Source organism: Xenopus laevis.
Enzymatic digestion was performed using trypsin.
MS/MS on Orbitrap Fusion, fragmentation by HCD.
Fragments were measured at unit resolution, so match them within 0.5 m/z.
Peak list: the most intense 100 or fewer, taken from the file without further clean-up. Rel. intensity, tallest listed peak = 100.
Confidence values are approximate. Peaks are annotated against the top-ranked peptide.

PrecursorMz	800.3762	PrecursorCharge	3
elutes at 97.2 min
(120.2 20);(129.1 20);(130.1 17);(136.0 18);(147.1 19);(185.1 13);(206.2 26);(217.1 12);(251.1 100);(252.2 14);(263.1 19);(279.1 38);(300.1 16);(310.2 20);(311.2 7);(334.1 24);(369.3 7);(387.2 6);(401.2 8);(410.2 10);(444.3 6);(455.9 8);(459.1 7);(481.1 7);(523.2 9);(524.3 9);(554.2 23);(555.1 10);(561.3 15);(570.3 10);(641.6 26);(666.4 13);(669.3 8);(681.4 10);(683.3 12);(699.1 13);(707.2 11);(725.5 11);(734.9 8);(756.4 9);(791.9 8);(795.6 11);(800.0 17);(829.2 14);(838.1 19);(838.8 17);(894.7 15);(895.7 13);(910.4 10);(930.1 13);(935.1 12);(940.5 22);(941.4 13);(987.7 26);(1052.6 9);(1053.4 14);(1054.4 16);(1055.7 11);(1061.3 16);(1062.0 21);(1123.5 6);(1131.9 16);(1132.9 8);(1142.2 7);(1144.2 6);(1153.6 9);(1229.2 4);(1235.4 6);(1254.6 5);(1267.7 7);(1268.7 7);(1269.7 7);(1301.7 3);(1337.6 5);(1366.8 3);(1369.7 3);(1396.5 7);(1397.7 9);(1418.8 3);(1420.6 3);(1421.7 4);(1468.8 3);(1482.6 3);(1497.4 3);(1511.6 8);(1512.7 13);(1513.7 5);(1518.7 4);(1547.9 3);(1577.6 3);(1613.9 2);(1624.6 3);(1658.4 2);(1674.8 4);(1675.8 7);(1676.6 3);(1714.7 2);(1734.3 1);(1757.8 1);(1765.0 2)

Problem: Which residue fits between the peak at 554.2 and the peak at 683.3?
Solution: Spacing 129.1 -> glutamate (E), residue mass 129.0.

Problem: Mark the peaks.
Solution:
y1	147.1
y2	310.2
y4	554.2
y5	683.3
y7	940.5
y8	1053.4
y10	1267.7
y11^2+	699.1
y12	1511.6
y12^2+	756.4
y13	1674.8
y13^2+	838.1
y14^2+	894.7
y15^2+	930.1
y16^2+	987.7
y17^2+	1061.3
b2	279.1
y1-H2O	129.1
b4-H2O	523.2
a2	251.1
imm F	120.2
imm Y	136.0
y4 isotope	555.1
y7 isotope	941.4
y10 isotope	1268.7

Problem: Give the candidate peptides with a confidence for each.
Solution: {"MFFDALYDEDVIKEEPFYK": "99%"}

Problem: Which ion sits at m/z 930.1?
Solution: m/z 930.1, ion y15^2+, the last 15 residues (ALYDEDVIKEEPFYK), charge 2+.

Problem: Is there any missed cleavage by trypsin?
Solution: 1, C-terminal to K13.

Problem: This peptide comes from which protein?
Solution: Eukaryotic Translation initiation factor 4 gamma, 1 S homeolog isoform X1 (eif4g1.S, A0A8J0VDY6), residues 1555 to 1573 (other genes whose proteins hold it: 5).

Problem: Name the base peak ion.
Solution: m/z 251.1 is due to a2, that is, the first 2 residues (MF), charge 1+, minus CO.